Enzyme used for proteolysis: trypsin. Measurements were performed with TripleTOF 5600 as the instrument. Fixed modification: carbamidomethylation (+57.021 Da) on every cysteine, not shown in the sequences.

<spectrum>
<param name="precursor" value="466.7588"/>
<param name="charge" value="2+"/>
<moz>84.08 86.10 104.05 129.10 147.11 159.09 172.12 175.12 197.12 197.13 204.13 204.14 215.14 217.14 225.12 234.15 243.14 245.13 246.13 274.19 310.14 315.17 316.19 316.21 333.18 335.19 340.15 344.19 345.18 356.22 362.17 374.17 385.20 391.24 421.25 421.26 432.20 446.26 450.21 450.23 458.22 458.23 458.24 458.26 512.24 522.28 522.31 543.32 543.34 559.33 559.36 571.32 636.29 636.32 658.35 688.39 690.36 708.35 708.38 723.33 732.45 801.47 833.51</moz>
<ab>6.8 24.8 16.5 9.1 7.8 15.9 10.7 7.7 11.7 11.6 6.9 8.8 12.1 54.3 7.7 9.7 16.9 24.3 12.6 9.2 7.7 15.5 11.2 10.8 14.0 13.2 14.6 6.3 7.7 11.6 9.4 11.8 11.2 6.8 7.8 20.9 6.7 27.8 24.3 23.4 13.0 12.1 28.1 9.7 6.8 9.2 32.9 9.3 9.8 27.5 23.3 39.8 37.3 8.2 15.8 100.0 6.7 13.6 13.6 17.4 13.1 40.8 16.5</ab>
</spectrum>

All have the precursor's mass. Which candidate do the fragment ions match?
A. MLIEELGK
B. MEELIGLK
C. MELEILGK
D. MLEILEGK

Which one? D, MLEILEGK.

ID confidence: 0.99
Marked peaks: 84.08 (immonium K-NH3) | 86.10 (immonium L/I) | 104.05 (immonium M) | 129.10 (y1-H2O) | 147.11 (y1) | 217.14 (a2) | 245.13 (b2) | 315.17 (y3-H2O) | 333.18 (y3) | 374.17 (b3) | 446.26 (y4) | 458.24 (prec-NH3^2+) | 688.39 (y6) | 801.47 (y7)